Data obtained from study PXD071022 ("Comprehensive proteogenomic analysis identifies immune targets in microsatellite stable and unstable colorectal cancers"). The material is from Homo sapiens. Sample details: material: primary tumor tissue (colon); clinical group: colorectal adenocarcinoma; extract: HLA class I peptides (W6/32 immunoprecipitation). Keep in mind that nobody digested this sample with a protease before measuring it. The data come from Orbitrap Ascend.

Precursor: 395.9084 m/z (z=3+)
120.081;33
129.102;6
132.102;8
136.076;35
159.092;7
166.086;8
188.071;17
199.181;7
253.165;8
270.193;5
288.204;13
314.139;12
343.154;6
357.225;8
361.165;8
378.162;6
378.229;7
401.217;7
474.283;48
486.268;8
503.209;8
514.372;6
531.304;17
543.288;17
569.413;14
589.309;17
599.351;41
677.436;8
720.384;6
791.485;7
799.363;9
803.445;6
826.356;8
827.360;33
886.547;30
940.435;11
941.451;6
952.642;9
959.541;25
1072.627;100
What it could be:
* LLRTLDLRW	99%
Modifications: none
Molecular formula: C55H92N16O13
Monoisotopic mass: 1184.7030 Da
Precursor error: +0.3 ppm
Share of listed intensity explained: 34%
Source protein: Lysine-specific demethylase 2A (KDM2A, Q9Y2K7)
Location: 1002-1010
Species: Homo sapiens
Observed mass: 1184.703 Da
Annotated peaks:
ion	m/z
Imm-W	159.092
a2	199.181
y3	474.283
internal-RTLD	486.268
y4	589.309
y6	803.445
y7	959.541
y8	1072.627